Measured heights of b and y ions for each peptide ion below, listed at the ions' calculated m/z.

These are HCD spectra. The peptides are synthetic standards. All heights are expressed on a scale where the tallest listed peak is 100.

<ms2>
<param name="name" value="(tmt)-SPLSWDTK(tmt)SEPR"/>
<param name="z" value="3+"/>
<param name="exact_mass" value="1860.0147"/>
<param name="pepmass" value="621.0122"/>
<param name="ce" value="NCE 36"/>
<mass>175.119 272.172 317.202 401.214 423.256 473.780 488.246 527.339 531.293 614.371 624.333 667.849 687.395 724.391 730.911 772.917 795.432 800.450 843.959 915.477 946.552 1016.525 1061.579 1247.658 1334.690</mass>
<y>15 100 28 1 1 39 3 9 3 12 2 5 8 2 10 34 62 2 8 23 3 2 3 2 3</y>
<label>"y(1)" "y(2)" "b(1)" "y(3)" "y(5)(2+)" "y(6)(2+)" "y(4)" "b(3)" "y(7)(2+)" "b(4)" "y(8)(2+)" "y(9)(2+)" "b(8)(2+)" "y(10)(2+)" "b(9)(2+)" "y(11)(2+)" "b(10)(2+)" "b(5)" "b(11)(2+)" "b(6)" "y(6)" "b(7)" "y(7)" "y(8)" "y(9)"</label>
</ms2>

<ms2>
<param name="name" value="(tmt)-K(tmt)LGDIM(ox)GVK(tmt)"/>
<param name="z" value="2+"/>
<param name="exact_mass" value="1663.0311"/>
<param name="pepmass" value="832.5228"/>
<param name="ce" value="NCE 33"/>
<mass>376.276 436.784 475.344 493.326 532.366 566.844 587.428 595.354 644.889 679.401 700.512 757.534 792.485 872.561 964.534 985.645 1077.618 1132.680 1189.702 1288.770</mass>
<y>81 10 8 2 28 2 52 3 6 9 23 7 36 100 10 10 9 5 3 11</y>
<label>"y(1)" "b(4)(2+)" "y(2)" "b(5)(2+)" "y(3)" "b(6)(2+)" "b(1)" "b(7)(2+)" "b(8)(2+)" "y(4)" "b(2)" "b(3)" "y(5)" "b(4)" "y(7)" "b(5)" "y(8)" "b(6)" "b(7)" "b(8)"</label>
</ms2>

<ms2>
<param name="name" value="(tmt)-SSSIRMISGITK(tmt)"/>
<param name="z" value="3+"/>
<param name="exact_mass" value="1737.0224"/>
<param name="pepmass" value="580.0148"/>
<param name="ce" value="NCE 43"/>
<mass>317.202 376.276 380.729 404.234 446.250 477.323 491.266 546.308 574.818 590.407 604.350 647.429 681.884 734.461 760.451 847.545 891.492 978.586 1148.630</mass>
<y>19 67 35 27 5 59 100 5 10 12 38 27 4 45 5 10 5 9 8</y>
<label>"b(1)" "y(1)" "b(5)(2+)" "b(2)" "b(6)(2+)" "y(2)" "b(3)" "b(8)(2+)" "b(9)(2+)" "y(3)" "b(4)" "y(4)" "b(11)(2+)" "y(5)" "b(5)" "y(6)" "b(6)" "y(7)" "b(9)"</label>
</ms2>

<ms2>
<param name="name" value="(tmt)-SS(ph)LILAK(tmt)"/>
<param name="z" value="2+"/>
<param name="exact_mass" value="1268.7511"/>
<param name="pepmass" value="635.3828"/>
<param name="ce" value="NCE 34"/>
<mass>317.202 376.276 447.313 484.201 560.397 597.285 673.481 710.369 786.565 823.453 894.490</mass>
<y>48 64 73 20 100 8 50 30 54 15 8</y>
<label>"b(1)" "y(1)" "y(2)" "b(2)" "y(3)" "b(3)" "y(4)" "b(4)" "y(5)" "b(5)" "b(6)"</label>
</ms2>

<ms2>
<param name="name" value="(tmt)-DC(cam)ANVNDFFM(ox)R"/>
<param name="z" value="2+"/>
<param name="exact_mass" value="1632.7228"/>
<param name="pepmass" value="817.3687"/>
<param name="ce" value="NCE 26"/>
<mass>175.119 322.154 345.197 469.223 505.228 576.265 616.291 690.308 731.318 789.376 845.361 903.419 944.429 1018.446 1058.472 1129.510 1165.515 1289.540 1312.583 1459.618</mass>
<y>21 2 30 2 10 12 46 17 2 20 4 11 3 100 3 3 19 8 13 5</y>
<label>"y(1)" "y(2)" "b(1)" "y(3)" "b(2)" "b(3)" "y(4)" "b(4)" "y(5)" "b(5)" "y(6)" "b(6)" "y(7)" "b(7)" "y(8)" "y(9)" "b(8)" "y(10)" "b(9)" "b(10)"</label>
</ms2>

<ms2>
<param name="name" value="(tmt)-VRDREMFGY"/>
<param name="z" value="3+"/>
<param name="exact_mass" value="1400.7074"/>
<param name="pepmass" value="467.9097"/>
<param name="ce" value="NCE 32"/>
<mass>182.081 239.103 243.174 300.687 329.239 378.738 443.259 508.779 537.245 582.313 610.824 802.355</mass>
<y>100 54 10 25 17 11 17 24 7 19 35 22</y>
<label>"y(1)" "y(2)" "b(2)(2+)" "b(3)(2+)" "b(1)" "b(4)(2+)" "b(5)(2+)" "b(6)(2+)" "y(8)(2+)" "b(7)(2+)" "b(8)(2+)" "y(6)"</label>
</ms2>

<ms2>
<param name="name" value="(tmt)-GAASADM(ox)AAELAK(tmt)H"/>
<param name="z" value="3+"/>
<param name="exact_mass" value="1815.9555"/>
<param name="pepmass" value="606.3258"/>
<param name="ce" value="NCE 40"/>
<mass>156.077 257.171 287.192 292.690 349.232 358.229 413.753 429.266 449.271 513.335 516.298 584.372 587.335 697.456 702.362 826.498 849.397 897.536 920.435 968.573 1120.514</mass>
<y>42 8 4 9 6 11 2 16 2 29 35 32 29 18 100 12 7 8 3 2 1</y>
<label>"y(1)" "y(2)(2+)" "b(1)" "y(3)(2+)" "y(4)(2+)" "b(2)" "y(5)(2+)" "b(3)" "y(6)(2+)" "y(2)" "b(4)" "y(3)" "b(5)" "y(4)" "b(6)" "y(5)" "b(7)" "y(6)" "b(8)" "y(7)" "b(10)"</label>
</ms2>

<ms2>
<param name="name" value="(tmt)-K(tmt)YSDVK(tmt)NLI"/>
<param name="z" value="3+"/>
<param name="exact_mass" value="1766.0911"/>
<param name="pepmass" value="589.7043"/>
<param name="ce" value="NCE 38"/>
<mass>132.102 245.186 294.218 375.749 419.265 476.779 509.311 526.313 587.428 704.942 716.487 761.963 815.555 930.582 952.550 1017.614 1051.619 1180.677</mass>
<y>1 3 14 9 12 100 2 9 6 8 13 8 26 5 10 6 5 8</y>
<label>"y(1)" "y(2)" "b(1)(2+)" "b(2)(2+)" "b(3)(2+)" "b(4)(2+)" "y(7)(2+)" "b(5)(2+)" "b(1)" "b(6)(2+)" "y(4)" "b(7)(2+)" "y(5)" "y(6)" "b(4)" "y(7)" "b(5)" "y(8)"</label>
</ms2>

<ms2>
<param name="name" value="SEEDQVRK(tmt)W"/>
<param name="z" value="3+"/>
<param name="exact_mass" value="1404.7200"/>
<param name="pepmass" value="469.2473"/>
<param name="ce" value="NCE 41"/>
<mass>205.097 217.082 359.732 409.266 473.295 530.809 562.355 595.330 659.851</mass>
<y>11 48 22 22 91 53 79 100 17</y>
<label>"y(1)" "b(2)" "y(3)(2+)" "y(4)(2+)" "y(5)(2+)" "y(6)(2+)" "y(2)" "y(7)(2+)" "y(8)(2+)"</label>
</ms2>

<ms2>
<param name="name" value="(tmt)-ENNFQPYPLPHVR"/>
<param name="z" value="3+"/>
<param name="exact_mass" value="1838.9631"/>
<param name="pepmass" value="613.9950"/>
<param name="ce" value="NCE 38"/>
<mass>175.119 254.653 274.187 359.213 359.722 411.246 473.256 508.299 587.299 621.383 718.436 734.367 833.433 862.426 881.499 978.552</mass>
<y>10 3 3 9 2 2 21 29 100 4 75 28 1 27 7 44</y>
<label>"y(1)" "y(4)(2+)" "y(2)" "b(1)" "y(6)(2+)" "y(3)" "b(2)" "y(4)" "b(3)" "y(5)" "y(6)" "b(4)" "b(12)(2+)" "b(5)" "y(7)" "y(8)"</label>
</ms2>